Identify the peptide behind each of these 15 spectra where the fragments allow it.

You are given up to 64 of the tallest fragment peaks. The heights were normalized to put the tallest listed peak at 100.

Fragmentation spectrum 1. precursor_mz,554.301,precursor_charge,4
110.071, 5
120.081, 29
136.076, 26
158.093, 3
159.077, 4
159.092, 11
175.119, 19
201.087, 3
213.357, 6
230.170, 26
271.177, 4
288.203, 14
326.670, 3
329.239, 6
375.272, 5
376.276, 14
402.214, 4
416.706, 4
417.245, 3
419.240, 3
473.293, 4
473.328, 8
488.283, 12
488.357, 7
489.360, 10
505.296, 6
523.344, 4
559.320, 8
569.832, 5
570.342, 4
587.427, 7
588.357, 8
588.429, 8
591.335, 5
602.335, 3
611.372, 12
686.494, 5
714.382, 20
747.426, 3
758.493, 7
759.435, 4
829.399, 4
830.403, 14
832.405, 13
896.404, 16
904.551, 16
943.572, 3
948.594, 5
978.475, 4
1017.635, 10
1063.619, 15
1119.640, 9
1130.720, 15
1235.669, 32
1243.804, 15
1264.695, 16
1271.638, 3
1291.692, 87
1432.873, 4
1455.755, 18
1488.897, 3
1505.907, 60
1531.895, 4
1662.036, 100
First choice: [TMT6plex]-VFDK[TMT6plex]DGN[Deamidated]GYISAAELR
Confidence in the match: probable, 95%
Elemental formula: C93[13C]8H158N22[15N]2O31; Share of listed intensity explained: 29%; Taxon: Homo sapiens; Residues whose order the peaks leave open: F2-D3, G6-N7, G8-Y9, I10-S11
Ion assignments: [(120.081, "immonium F"), (136.076, "immonium Y"), (158.093, "y1-NH3"), (175.119, "y1"), (230.170, "whole tag"), (271.177, "y2-NH3"), (288.203, "y2"), (329.239, "b1"), (417.245, "y3"), (488.283, "y4"), (559.320, "y5"), (591.335, "b3"), (759.435, "y7"), (948.594, "b4"), (1063.619, "b5"), (1235.669, "b7"), (1455.755, "b9")]

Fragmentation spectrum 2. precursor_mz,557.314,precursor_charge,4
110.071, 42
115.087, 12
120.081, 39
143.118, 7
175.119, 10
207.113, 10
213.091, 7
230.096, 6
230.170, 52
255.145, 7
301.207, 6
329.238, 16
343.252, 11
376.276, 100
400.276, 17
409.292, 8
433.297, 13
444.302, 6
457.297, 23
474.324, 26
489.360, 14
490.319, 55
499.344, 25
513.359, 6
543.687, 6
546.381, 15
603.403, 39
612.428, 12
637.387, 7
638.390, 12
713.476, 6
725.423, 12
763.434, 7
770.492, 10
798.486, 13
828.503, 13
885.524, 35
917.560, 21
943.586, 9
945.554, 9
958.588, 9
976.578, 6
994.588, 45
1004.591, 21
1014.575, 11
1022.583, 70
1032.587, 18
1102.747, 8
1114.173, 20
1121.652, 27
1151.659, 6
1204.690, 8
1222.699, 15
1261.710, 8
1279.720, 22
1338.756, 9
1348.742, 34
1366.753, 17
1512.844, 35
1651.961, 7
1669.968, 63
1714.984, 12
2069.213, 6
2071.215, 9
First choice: [TMT6plex]-AVVITDGHVTGSPC[Carbamidomethyl]GGIK[TMT6plex]
Confidence in the match: secure, 99%
Elemental formula: C91[13C]8H166N24[15N]2O29S; Share of listed intensity explained: 52%; Taxon: Homo sapiens; Specificity: one end was not made by the enzyme; Residues whose order the peaks leave open: none
Ion assignments: [(110.071, "immonium H"), (230.170, "whole tag"), (301.207, "b1"), (376.276, "y1"), (400.276, "b2"), (489.360, "y2"), (499.344, "b3"), (546.381, "y3"), (603.403, "y4"), (612.428, "b4"), (713.476, "b5"), (763.434, "y5"), (828.503, "b6"), (885.524, "b7"), (994.588, "a8"), (1022.583, "b8"), (1121.652, "b9"), (1204.690, "b10-H2O"), (1222.699, "b10"), (1261.710, "b11-H2O"), (1279.720, "b11"), (1338.756, "a12"), (1348.742, "b12-H2O"), (1366.753, "b12")]

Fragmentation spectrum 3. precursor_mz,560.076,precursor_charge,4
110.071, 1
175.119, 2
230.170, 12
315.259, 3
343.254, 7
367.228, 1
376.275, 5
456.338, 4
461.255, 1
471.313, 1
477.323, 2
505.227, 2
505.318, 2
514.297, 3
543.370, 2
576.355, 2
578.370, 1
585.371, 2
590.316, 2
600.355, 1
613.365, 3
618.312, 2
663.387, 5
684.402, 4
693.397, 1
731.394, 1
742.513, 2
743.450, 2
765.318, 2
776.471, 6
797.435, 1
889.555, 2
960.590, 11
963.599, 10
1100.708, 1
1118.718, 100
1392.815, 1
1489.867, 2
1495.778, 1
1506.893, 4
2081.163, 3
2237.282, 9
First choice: [TMT6plex]-DC[Carbamidomethyl]ILPPTRPTDK[TMT6plex]PLR
Confidence in the match: probable, 90%
Elemental formula: C93[13C]8H171N25[15N]2O27S; Share of listed intensity explained: 18%; Specificity: one end was not made by the enzyme; Residues whose order the peaks leave open: D1-C2, P5-D11, K12-L14
Ion assignments: [(175.119, "y1"), (230.170, "whole tag"), (505.227, "b2"), (590.316, "a3"), (618.312, "b3"), (731.394, "b4"), (742.513, "y4"), (1392.815, "y10-NH3"), (1489.867, "y11-NH3"), (1495.778, "b11"), (1506.893, "y11"), (2237.282, "p")]

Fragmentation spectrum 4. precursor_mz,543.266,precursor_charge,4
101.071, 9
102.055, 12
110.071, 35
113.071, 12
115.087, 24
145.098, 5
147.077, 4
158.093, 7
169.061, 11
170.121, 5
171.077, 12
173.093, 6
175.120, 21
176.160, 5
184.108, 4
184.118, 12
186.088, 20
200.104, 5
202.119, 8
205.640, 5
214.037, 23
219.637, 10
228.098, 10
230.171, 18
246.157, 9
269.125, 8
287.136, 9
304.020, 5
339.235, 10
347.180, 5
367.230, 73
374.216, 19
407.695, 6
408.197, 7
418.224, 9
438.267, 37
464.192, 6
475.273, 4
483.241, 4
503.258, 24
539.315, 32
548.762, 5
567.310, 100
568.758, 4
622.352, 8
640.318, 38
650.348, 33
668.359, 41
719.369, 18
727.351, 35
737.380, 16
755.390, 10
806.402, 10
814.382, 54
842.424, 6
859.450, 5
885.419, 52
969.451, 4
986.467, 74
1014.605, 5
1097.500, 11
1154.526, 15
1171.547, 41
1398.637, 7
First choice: [TMT6plex]-HAETSSRGQ[Deamidated]TASSHEQAR
Confidence in the match: probable, 85%
Other contenders: [TMT6plex]-HAETSSRGQTASSHEQAR via the M+1 peak (outside chance, 5%)
The extra dalton could be deamidation or an isotope peak.
Elemental formula: C83[13C]4H141N30[15N]O34; Share of listed intensity explained: 74%; Taxon: Homo sapiens; Residues whose order the peaks leave open: R7-Q9
Ion assignments (first sequence): [(101.071, "immonium Q"), (102.055, "immonium E"), (110.071, "immonium H"), (145.098, "internal TA-CO"), (158.093, "y1-NH3"), (173.093, "internal TA"), (175.120, "y1"), (184.118, "b1 2+"), (200.104, "internal QA"), (219.637, "b2 2+"), (230.171, "whole tag"), (246.157, "y2"), (339.235, "a1"), (367.230, "b1"), (374.216, "y3"), (407.695, "y7 2+"), (438.267, "b2"), (503.258, "y4"), (539.315, "a3"), (567.310, "b3"), (640.318, "y5"), (650.348, "b4-H2O"), (668.359, "b4"), (727.351, "y6"), (737.380, "b5-H2O"), (755.390, "b5"), (814.382, "y7"), (842.424, "b6"), (885.419, "y8"), (986.467, "y9"), (1097.500, "y10-H2O"), (1154.526, "y11-H2O"), (1398.637, "y13-NH3")]

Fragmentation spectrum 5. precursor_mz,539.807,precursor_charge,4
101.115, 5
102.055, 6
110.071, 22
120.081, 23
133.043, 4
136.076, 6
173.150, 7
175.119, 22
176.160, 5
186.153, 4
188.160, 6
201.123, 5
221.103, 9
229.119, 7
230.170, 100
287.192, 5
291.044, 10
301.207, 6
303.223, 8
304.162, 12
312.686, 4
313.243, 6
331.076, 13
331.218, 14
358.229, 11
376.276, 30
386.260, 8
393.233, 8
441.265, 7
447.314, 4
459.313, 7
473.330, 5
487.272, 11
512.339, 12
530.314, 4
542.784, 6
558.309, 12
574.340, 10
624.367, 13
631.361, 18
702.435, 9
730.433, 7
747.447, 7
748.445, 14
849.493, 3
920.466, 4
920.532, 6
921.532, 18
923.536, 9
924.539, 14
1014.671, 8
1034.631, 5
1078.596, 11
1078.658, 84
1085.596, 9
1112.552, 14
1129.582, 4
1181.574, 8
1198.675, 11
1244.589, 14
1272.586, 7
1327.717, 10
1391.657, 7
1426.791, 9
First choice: TK[TMT6plex]DGVVEITGK[TMT6plex]HEER
Confidence in the match: secure, 99%
Elemental formula: C87[13C]8H160N24[15N]2O30; Share of listed intensity explained: 33%; Taxon: Homo sapiens; Residues whose order the peaks leave open: T1-K2, T9-E13
Ion assignments: [(102.055, "immonium E"), (110.071, "immonium H"), (175.119, "y1"), (230.170, "whole tag"), (304.162, "y2"), (459.313, "b2"), (574.340, "b3"), (631.361, "b4"), (702.435, "a5"), (730.433, "b5"), (1085.596, "y7"), (1198.675, "y8"), (1327.717, "y9"), (1426.791, "y10")]

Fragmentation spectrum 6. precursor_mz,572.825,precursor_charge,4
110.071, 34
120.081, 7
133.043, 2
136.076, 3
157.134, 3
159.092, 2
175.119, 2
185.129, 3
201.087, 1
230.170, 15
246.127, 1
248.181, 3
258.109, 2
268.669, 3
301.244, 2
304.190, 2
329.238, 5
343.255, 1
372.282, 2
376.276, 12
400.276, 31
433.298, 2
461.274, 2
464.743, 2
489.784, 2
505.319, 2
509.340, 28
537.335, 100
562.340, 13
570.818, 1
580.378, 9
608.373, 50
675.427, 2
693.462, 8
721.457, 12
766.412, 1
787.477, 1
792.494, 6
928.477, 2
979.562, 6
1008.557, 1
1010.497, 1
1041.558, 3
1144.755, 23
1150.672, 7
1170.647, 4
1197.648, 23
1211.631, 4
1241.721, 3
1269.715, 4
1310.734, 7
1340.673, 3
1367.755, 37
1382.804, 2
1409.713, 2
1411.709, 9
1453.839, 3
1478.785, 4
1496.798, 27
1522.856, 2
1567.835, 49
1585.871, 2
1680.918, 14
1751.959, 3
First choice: no confident match

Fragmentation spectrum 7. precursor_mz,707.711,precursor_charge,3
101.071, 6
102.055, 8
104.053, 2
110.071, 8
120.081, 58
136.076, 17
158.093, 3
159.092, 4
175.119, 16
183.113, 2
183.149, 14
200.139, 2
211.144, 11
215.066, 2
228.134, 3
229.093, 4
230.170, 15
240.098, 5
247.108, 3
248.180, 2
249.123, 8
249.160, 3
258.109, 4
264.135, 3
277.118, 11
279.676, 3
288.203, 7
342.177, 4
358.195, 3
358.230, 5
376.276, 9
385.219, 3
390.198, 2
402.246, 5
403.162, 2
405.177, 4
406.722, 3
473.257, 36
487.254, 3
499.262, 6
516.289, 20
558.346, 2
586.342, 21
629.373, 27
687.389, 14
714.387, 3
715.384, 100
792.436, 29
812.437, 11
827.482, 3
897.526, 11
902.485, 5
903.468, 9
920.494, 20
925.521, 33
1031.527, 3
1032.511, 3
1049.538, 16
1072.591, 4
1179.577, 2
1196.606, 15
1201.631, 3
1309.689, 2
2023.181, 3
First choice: [TMT6plex]-QN[Deamidated]LEPLFEQYINNLR
Confidence in the match: secure, 99%
Elemental formula: C93[13C]4H150N23[15N]O29; Share of listed intensity explained: 90%; Residues whose order the peaks leave open: none
Ion assignments: [(101.071, "immonium Q"), (102.055, "immonium E"), (120.081, "immonium F"), (136.076, "immonium Y"), (158.093, "y1-NH3"), (175.119, "y1"), (183.149, "internal PL-CO"), (200.139, "internal IN-CO"), (211.144, "internal PL"), (228.134, "internal IN"), (229.093, "internal NN"), (230.170, "whole tag"), (240.098, "internal EQ-H2O"), (249.123, "internal FE-CO"), (258.109, "internal EQ"), (277.118, "internal FE"), (288.203, "y2"), (342.177, "internal INN"), (358.230, "b1"), (385.219, "y3-NH3"), (402.246, "y3"), (405.177, "internal FEQ"), (473.257, "b2"), (487.254, "internal EPLF"), (499.262, "y4-NH3"), (516.289, "y4"), (558.346, "a3"), (586.342, "b3"), (629.373, "y5"), (687.389, "a4"), (715.384, "b4"), (792.436, "y6"), (812.437, "b5"), (897.526, "a6"), (903.468, "y7-NH3"), (920.494, "y7"), (925.521, "b6"), (1031.527, "y8-H2O"), (1032.511, "y8-NH3"), (1049.538, "y8"), (1072.591, "b7"), (1179.577, "y9-NH3"), (1196.606, "y9"), (1201.631, "b8"), (1309.689, "y10")]

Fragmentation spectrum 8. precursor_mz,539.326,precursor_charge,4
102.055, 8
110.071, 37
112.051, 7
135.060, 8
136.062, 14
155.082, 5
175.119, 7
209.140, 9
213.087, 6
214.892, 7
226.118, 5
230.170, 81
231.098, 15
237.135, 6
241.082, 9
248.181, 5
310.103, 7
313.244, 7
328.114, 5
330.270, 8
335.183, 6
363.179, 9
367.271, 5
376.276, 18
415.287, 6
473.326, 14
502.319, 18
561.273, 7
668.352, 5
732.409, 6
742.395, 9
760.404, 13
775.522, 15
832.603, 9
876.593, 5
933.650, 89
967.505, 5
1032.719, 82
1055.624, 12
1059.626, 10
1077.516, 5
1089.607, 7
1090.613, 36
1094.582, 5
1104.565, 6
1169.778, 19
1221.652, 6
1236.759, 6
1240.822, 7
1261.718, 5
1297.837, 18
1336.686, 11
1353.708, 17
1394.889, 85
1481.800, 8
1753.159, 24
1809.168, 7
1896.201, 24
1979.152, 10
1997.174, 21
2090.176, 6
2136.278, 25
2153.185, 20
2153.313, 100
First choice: EESGK[TMT6plex]PGAHVTVK[TMT6plex]K[TMT6plex]
Confidence in the match: secure, 99%
Elemental formula: C87[13C]12H167N22[15N]3O27; Share of listed intensity explained: 58%; Taxon: Homo sapiens; Residues whose order the peaks leave open: G4-K5
Ion assignments: [(102.055, "a1"), (110.071, "immonium H"), (155.082, "internal PG"), (209.140, "internal HV-CO"), (226.118, "internal PGA"), (230.170, "whole tag"), (231.098, "a2"), (237.135, "internal HV"), (241.082, "b2-H2O"), (328.114, "b3-H2O"), (363.179, "internal PGAH"), (367.271, "y2 2+"), (376.276, "y1"), (415.287, "internal GK[TMT6plex]"), (502.319, "internal SGK[TMT6plex]"), (732.409, "a5"), (742.395, "b5-H2O"), (760.404, "b5"), (832.603, "y3"), (933.650, "y4"), (967.505, "b8-H2O"), (1032.719, "y5"), (1104.565, "b9-H2O"), (1169.778, "y6"), (1221.652, "b10"), (1240.822, "y7"), (1297.837, "y8"), (1394.889, "y9"), (1809.168, "y11"), (1896.201, "y12")]

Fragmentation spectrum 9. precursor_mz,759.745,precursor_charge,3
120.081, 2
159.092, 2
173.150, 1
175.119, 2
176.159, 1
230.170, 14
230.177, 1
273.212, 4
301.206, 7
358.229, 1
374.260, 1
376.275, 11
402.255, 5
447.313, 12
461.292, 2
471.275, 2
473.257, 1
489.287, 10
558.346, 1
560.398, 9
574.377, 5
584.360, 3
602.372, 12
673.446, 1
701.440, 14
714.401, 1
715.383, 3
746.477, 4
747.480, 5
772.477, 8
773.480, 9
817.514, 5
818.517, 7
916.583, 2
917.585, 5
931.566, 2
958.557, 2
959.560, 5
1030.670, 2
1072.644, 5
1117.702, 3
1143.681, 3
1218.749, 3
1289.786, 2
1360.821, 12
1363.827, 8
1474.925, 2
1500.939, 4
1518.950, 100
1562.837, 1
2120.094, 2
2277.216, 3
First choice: [TMT6plex]-QN[Deamidated]LEPLFEQYINNLRR
Confidence in the match: favoured, 65%
Ion assignments: [(120.081, "immonium F"), (175.119, "y1"), (230.170, "whole tag"), (358.229, "b1"), (473.257, "b2"), (558.346, "y4"), (715.383, "b4"), (1562.837, "y12"), (2277.216, "p")]

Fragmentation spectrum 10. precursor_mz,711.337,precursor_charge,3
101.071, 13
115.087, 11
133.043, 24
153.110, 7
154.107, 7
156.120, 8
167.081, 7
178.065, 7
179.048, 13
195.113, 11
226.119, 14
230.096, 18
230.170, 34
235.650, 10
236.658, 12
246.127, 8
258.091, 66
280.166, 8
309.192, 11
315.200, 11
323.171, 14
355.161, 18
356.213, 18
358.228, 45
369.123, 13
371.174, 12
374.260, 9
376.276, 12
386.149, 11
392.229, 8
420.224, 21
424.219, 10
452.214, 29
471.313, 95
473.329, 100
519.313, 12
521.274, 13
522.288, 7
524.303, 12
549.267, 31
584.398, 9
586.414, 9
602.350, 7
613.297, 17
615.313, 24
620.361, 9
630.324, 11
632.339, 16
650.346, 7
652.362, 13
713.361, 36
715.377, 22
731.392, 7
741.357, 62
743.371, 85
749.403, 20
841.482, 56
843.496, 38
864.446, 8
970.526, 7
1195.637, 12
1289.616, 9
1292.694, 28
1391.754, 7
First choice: [TMT6plex]-AAFTEC[Carbamidomethyl]C[Carbamidomethyl]QAADK[TMT6plex]AAC[Carbamidomethyl]
Confidence in the match: uncertain, 60%
Ion assignments: [(101.071, "immonium Q"), (133.043, "immonium C(cam)"), (179.048, "y1"), (230.170, "whole tag"), (519.313, "b3"), (602.350, "b4-H2O"), (620.361, "b4"), (731.392, "b5-H2O"), (749.403, "b5"), (864.446, "y6")]

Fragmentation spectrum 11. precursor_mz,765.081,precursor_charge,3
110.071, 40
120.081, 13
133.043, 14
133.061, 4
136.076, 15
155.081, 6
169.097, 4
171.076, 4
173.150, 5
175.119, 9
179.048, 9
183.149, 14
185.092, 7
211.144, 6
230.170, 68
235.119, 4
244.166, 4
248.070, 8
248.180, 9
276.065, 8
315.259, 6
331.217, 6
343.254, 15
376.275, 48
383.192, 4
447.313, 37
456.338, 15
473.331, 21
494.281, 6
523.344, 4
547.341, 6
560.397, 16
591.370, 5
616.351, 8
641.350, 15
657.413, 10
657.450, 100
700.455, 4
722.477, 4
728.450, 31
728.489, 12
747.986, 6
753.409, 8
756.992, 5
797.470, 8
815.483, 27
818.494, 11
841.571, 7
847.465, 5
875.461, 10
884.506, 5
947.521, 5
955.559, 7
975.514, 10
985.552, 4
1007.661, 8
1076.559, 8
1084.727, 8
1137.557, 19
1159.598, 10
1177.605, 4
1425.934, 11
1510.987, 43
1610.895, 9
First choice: [TMT6plex]-IISNASC[Carbamidomethyl]TTN[Deamidated]C[Carbamidomethyl]LAPLAK[TMT6plex]
Confidence in the match: secure, 98%
Elemental formula: C92[13C]8H171N23[15N]2O31S2; Share of listed intensity explained: 57%; Taxon: Homo sapiens; Residues whose order the peaks leave open: S3-N4, N10-C11
Ion assignments: [(133.043, "immonium C(cam)"), (169.097, "internal AP"), (183.149, "internal PL-CO"), (211.144, "internal PL"), (230.170, "whole tag"), (248.070, "internal SC[Carbamidomethyl]"), (276.065, "internal N[Deamidated]C[Carbamidomethyl]"), (315.259, "a1"), (343.254, "b1"), (376.275, "y1"), (447.313, "y2"), (456.338, "b2"), (560.397, "y3"), (657.413, "b4"), (657.450, "y4"), (700.455, "a5"), (728.450, "b5"), (728.489, "y5"), (797.470, "b6-H2O"), (815.483, "b6"), (841.571, "y6"), (947.521, "a7"), (975.514, "b7"), (1076.559, "b8"), (1159.598, "b9-H2O"), (1177.605, "b9")]

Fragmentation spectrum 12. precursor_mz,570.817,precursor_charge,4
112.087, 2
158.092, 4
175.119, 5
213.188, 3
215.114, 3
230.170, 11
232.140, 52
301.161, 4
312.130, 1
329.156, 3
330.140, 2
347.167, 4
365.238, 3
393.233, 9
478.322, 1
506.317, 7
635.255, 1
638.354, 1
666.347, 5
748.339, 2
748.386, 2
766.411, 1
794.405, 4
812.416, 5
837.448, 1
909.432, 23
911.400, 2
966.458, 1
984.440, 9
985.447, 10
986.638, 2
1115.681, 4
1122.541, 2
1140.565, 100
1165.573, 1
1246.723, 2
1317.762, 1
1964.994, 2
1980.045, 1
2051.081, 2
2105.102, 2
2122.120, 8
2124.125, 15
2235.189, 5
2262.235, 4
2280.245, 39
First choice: [TMT6plex]-ALSK[TMT6plex]QEMASASSSQR[Dimethyl]GR
Confidence in the match: outside chance, 35%
Ion assignments: [(112.087, "immonium R-NH3"), (158.092, "y1-NH3"), (175.119, "y1"), (215.114, "y2-NH3"), (230.170, "whole tag"), (232.140, "y2"), (986.638, "b5"), (1115.681, "b6"), (1165.573, "y11"), (1246.723, "b7"), (1317.762, "b8"), (1980.045, "y16"), (2280.245, "p")]

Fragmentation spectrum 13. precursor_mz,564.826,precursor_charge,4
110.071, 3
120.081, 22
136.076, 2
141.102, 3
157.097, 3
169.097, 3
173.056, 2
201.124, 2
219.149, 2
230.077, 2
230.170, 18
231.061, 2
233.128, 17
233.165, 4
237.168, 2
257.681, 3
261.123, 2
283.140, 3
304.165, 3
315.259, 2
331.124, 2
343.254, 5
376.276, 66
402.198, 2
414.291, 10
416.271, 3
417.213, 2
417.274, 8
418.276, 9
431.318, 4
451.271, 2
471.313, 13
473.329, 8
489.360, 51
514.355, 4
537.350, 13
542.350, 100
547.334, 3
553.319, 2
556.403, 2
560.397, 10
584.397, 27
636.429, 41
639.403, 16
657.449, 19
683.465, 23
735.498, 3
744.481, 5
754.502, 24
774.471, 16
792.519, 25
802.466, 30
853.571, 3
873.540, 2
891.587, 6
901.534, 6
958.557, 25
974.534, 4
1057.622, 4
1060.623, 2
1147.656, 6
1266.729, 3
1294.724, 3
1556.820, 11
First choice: [TMT6plex]-LGAIVAVTGDGVN[Deamidated]DSPALK[TMT6plex]
Confidence in the match: probable, 90%
Elemental formula: C94[13C]8H172N22[15N]2O32; Share of listed intensity explained: 38%; Taxon: Homo sapiens; Residues whose order the peaks leave open: G2-A3, T8-V12, N13-D14
Ion assignments: [(230.077, "internal GDG"), (230.170, "whole tag"), (315.259, "a1"), (331.124, "internal TGDG"), (343.254, "b1"), (376.276, "y1"), (471.313, "b3"), (489.360, "y2"), (556.403, "a4"), (560.397, "y3"), (584.397, "b4"), (657.449, "y4"), (683.465, "b5"), (744.481, "y5"), (754.502, "b6"), (853.571, "b7"), (974.534, "y7")]

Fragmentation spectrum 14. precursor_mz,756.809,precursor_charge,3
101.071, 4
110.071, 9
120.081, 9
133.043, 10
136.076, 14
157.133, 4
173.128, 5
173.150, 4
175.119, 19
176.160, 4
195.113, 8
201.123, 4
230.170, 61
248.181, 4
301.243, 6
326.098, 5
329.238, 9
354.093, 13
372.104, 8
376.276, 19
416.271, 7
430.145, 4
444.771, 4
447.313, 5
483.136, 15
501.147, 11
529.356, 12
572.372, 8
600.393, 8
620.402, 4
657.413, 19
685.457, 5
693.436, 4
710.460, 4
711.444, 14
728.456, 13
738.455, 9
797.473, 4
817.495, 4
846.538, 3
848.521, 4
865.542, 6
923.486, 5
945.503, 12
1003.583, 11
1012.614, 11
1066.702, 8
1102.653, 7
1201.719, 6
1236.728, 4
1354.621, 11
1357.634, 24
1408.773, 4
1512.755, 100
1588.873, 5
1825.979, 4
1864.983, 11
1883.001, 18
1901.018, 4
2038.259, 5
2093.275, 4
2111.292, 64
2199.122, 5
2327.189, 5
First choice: [TMT6plex]-SK[TMT6plex]AEEVVSFVK[TMT6plex]K[TMT6plex] via the M+1 peak
Confidence in the match: favoured, 75%
Ion assignments: [(120.081, "immonium F"), (230.170, "whole tag"), (376.276, "y1"), (1003.583, "b5"), (1066.702, "y5"), (1102.653, "b6"), (1201.719, "b7")]

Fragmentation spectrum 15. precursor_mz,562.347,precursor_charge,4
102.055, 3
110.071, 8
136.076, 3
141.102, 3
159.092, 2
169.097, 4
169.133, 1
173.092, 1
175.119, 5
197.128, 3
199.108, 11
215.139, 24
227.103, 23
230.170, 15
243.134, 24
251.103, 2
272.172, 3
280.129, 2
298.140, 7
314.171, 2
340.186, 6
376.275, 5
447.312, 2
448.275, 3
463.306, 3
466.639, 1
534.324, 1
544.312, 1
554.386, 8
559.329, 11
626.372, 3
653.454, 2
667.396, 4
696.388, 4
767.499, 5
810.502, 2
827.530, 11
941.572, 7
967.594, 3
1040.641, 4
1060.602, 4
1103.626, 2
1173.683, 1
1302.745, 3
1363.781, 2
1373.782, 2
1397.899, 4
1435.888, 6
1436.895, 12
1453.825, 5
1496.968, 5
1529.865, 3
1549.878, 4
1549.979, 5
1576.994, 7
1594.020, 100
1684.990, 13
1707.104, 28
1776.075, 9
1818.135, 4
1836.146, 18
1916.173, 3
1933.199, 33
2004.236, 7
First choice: LEAPELPVK[TMT6plex]VNPTK[TMT6plex]PR
Confidence in the match: secure, 99%
Elemental formula: C97[13C]8H178N24[15N]2O27; Share of listed intensity explained: 76%; Taxon: Homo sapiens; Residues whose order the peaks leave open: L1-E2, P12-K14
Ion assignments: [(102.055, "immonium E"), (141.102, "internal AP-CO"), (169.097, "internal AP"), (169.133, "internal PV-CO"), (175.119, "y1"), (197.128, "internal PV"), (199.108, "internal PT"), (215.139, "a2"), (227.103, "internal PE"), (230.170, "whole tag"), (243.134, "b2"), (272.172, "y2"), (280.129, "internal EAP-H2O"), (298.140, "internal EAP"), (314.171, "b3"), (340.186, "internal PEL"), (466.639, "y8 3+"), (554.386, "internal PVK[TMT6plex]"), (653.454, "internal PVK[TMT6plex]V"), (767.499, "internal PVK[TMT6plex]VN"), (810.502, "y5-NH3"), (827.530, "y5"), (941.572, "y6"), (1040.641, "y7"), (1397.899, "y8"), (1496.968, "y9"), (1576.994, "y10-NH3"), (1594.020, "y10"), (1707.104, "y11"), (1818.135, "y12-H2O"), (1836.146, "y12"), (1916.173, "y13-NH3"), (1933.199, "y13"), (2004.236, "y14")]

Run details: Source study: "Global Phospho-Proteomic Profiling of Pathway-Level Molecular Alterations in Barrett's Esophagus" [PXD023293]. The sample was sourced from Homo sapiens. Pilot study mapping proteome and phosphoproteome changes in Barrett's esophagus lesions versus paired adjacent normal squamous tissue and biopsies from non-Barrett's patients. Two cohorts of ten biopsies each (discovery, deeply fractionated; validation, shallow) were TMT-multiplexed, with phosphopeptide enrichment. Cleavage enzyme: trypsin. The instrument was Q Exactive HF-X. Peaks come from MaxQuant's processed lists, in which most multiply charged fragments are given as 1+.